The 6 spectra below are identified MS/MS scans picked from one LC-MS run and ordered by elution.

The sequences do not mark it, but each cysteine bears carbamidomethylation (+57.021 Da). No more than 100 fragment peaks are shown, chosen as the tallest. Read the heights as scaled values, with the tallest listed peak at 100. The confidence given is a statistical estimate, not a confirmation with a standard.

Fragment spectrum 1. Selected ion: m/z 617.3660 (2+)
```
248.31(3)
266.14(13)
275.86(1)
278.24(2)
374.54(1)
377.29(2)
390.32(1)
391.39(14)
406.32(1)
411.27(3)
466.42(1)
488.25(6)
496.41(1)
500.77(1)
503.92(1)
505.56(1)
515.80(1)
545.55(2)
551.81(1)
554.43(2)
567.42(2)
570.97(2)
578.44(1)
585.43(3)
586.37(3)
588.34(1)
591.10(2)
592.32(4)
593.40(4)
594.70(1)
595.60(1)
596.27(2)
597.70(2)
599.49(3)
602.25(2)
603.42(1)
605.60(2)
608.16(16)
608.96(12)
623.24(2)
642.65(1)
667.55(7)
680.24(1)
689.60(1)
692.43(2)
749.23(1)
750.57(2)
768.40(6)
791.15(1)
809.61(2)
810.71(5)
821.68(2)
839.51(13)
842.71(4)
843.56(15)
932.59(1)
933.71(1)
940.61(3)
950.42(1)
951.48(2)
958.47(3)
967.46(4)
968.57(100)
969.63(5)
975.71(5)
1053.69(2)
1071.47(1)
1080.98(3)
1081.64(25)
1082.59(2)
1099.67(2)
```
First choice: R[+6.0201]LDYITAEIK[+6.0201] - 0.99
Fragment ions: 266.14 is y2, 567.42 is y5, 843.56 is y7, 958.47 is y8, 391.39 is b3, 667.55 is b5, 768.40 is b6, 839.51 is b7, 968.57 is b8, 1081.64 is b9, 377.29 is y3-H2O, 750.57 is b6-H2O, 951.48 is b8-NH3, 608.16 is prec-H2O++, 969.63 is b8 13C, 1082.59 is b9 13C

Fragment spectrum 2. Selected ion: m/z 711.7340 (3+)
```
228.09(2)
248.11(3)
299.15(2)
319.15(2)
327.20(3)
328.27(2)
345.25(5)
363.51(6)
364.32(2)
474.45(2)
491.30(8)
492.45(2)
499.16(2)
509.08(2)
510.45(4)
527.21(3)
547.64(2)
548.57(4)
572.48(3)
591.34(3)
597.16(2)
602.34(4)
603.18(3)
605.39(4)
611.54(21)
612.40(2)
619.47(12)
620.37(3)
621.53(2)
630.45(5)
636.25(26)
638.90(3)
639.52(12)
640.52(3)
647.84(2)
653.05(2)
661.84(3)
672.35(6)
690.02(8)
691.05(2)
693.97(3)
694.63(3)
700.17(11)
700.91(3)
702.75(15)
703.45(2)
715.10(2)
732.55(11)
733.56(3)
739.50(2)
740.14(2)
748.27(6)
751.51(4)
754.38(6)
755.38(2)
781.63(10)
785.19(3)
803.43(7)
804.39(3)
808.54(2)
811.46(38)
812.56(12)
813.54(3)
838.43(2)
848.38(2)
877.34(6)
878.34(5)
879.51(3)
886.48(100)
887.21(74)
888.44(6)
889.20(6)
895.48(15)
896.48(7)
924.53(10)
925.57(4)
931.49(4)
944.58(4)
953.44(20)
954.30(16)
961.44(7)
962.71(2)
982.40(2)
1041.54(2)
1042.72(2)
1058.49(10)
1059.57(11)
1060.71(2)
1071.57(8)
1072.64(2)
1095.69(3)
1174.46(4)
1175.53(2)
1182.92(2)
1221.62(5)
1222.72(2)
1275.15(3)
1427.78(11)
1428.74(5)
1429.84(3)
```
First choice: NLK[+6.0201]PIK[+6.0201]PMQFLGDEETVR[+6.0201] - 0.99
Fragment ions: 510.45 is y4, 639.52 is y5, 754.38 is y6, 811.46 is y7, 924.53 is y8, 1071.57 is y9, 1427.78 is y12, 781.63 is y13++, 886.48 is y15++, 953.44 is y16++, 636.25 is y16+++, 572.48 is b5, 605.39 is b10++, 345.25 is b3-NH3, 640.52 is y5 13C, 755.38 is y6 13C, 925.57 is y8 13C, 1072.64 is y9 13C, 1428.74 is y12 13C

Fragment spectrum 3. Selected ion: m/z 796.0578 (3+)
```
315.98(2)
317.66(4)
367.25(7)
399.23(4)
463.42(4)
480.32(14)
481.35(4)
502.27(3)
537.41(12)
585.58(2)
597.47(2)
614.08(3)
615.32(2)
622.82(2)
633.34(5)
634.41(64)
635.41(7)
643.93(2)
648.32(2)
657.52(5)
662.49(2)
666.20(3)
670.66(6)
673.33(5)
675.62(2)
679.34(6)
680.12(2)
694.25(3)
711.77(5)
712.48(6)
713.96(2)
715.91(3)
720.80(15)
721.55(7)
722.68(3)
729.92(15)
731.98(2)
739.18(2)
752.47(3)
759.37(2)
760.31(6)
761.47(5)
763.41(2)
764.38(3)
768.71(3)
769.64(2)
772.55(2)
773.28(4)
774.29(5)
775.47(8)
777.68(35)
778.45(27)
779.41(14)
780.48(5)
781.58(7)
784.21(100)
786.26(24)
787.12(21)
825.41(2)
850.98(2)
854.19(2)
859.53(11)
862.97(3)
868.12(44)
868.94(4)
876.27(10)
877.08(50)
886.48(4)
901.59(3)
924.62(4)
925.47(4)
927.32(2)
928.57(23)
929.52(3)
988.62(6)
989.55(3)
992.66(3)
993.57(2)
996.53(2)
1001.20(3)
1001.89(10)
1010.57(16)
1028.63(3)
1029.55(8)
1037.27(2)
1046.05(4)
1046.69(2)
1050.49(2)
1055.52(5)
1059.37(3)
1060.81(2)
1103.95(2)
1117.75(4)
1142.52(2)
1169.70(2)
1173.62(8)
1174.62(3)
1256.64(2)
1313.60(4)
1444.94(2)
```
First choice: K[+6.0201]DLYANNVMSGGTTMYPGIADR[+6.0201] - 0.99
Fragment ions: 367.25 is y3, 480.32 is y4, 537.41 is y5, 634.41 is y6, 928.57 is y8, 1029.55 is y9, 622.82 is y12++, 731.98 is y14++, 781.58 is y15++, 597.47 is b5, 825.41 is b7, 924.62 is b8, 1055.52 is b9, 1142.52 is b10, 1256.64 is b12, 679.34 is b13++, 729.92 is b14++, 877.08 is b16++, 1010.57 is b19++, 1046.05 is b20++, 720.80 is b14-H2O++, 868.12 is b16-H2O++, 1001.89 is b19-H2O++ or b19-NH3++, 481.35 is y4 13C, 635.41 is y6 13C, 929.52 is y8 13C

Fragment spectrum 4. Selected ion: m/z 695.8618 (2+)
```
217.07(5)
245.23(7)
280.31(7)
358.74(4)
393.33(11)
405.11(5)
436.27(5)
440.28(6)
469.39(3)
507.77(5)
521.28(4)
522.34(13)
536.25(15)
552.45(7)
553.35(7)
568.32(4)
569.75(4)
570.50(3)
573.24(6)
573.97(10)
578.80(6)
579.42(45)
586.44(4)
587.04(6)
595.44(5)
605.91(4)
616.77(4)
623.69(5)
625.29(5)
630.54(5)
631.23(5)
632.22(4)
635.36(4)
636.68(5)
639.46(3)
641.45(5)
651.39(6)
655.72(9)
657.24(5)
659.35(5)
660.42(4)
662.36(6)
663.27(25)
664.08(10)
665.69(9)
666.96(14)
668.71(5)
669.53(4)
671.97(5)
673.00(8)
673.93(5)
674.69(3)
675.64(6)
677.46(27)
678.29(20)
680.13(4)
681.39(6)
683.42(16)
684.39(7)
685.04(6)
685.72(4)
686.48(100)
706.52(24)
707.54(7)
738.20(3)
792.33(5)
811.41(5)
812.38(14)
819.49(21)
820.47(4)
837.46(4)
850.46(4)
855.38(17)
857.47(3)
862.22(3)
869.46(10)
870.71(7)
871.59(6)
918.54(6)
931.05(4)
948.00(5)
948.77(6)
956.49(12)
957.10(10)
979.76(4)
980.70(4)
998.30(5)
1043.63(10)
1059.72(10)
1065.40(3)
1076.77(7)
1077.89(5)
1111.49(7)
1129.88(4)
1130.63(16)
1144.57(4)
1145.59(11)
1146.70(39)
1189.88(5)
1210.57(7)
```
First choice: MISGM[+15.9949]YLGEIVR[+6.0201] - 0.95
Fragment ions: 280.31 is y2, 393.33 is y3, 522.34 is y4, 579.42 is y5, 1059.72 is y9, 1146.70 is y10, 573.97 is y10++, 245.23 is b2, 536.25 is b5, 812.38 is b7, 869.46 is b8, 1111.49 is b10, 1210.57 is b11, 681.39 is b6-H2O, 217.07 is a2, 686.48 is prec-H2O++

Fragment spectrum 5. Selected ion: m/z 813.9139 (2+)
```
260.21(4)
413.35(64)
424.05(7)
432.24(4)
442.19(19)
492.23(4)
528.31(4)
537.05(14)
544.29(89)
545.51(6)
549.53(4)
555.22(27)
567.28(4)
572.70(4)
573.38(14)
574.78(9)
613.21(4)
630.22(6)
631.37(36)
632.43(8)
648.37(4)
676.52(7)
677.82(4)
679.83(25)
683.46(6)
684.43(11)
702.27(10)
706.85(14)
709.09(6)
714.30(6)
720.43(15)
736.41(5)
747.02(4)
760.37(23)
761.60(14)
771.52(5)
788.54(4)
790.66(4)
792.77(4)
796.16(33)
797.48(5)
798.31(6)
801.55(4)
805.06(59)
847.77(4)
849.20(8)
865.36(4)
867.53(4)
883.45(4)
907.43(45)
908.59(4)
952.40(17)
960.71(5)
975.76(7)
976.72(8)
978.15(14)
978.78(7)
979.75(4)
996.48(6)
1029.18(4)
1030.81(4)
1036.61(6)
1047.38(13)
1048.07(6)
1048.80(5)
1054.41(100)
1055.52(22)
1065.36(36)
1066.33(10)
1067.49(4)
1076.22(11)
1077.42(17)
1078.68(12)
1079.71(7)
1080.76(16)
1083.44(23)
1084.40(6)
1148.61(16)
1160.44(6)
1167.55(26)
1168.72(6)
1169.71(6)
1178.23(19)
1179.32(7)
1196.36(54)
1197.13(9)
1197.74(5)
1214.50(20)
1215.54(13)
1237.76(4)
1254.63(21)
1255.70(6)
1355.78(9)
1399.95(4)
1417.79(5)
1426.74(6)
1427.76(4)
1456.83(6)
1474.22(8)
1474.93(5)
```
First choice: ISATSIFFESMPYK[+6.0201] - 0.99
Fragment ions: 413.35 is y3, 544.29 is y4, 631.37 is y5, 760.37 is y6, 907.43 is y7, 1054.41 is y8, 1167.55 is y9, 1254.63 is y10, 1355.78 is y11, 1426.74 is y12, 573.38 is b6, 720.43 is b7, 867.53 is b8, 996.48 is b9, 1083.44 is b10, 1214.50 is b11, 613.21 is y5-H2O, 442.19 is b5-H2O, 555.22 is b6-H2O, 432.24 is a5, 805.06 is prec-H2O++, 632.43 is y5 13C, 908.59 is y7 13C, 1055.52 is y8 13C, 1084.40 is b10 13C, 1168.72 is y9 13C, 1215.54 is b11 13C, 1255.70 is y10 13C, 1427.76 is y12 13C

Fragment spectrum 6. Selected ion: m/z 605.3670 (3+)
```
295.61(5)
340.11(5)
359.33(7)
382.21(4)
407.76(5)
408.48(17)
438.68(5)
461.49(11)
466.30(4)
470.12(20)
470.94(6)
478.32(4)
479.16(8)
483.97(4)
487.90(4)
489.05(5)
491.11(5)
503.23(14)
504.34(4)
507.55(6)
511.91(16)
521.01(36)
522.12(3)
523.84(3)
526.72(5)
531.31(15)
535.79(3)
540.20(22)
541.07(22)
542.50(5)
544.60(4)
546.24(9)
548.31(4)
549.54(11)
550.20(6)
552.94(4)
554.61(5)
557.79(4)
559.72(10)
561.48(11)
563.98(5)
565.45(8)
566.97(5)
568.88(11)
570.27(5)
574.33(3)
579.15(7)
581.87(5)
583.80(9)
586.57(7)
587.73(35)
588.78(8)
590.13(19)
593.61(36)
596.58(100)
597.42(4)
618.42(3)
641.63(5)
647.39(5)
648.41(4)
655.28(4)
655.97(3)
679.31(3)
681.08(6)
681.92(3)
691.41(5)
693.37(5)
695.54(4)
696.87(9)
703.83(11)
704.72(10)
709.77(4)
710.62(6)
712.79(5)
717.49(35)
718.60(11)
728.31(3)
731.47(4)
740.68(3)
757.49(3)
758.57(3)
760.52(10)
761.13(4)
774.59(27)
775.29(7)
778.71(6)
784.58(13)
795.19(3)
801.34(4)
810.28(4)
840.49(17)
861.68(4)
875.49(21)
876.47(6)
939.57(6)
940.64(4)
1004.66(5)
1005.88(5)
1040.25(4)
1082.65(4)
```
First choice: QLDSGLLLVTGPLVINR[+6.0201] - 0.99
Fragment ions: 408.48 is y3, 717.49 is y6, 774.59 is y7, 875.49 is y8, 840.49 is b8, 939.57 is b9, 470.12 is b9++, 521.01 is b10++, 549.54 is b11++, 703.83 is b14++, 760.52 is b15++, 461.49 is b9-H2O++, 511.91 is b10-H2O++, 718.60 is y6 13C, 876.47 is y8 13C, 940.64 is b9 13C

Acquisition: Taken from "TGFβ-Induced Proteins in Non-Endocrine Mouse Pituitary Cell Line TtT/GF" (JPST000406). The sample was prepared from Mus musculus. The study asks which proteins are induced by TGFβ in the mouse pituitary cell line TtT/GF, which has folliculostellate and pericyte-like properties. SILAC was used: vehicle-treated cells in light medium were mixed with heavy-labelled cells treated with TGFβ or with the TGFβ receptor I inhibitor SB431542, in three experiments, with fractionated samples measured twice. Experimental condition: strain: TtT/GF; material: cultured cells; silac mix: vehicle (light) and TGFβ (heavy); fraction: fraction 10. Proteolysis was carried out with trypsin. Acquired on LTQ Orbitrap. Fragment masses are of low resolution, good to about 0.5 m/z.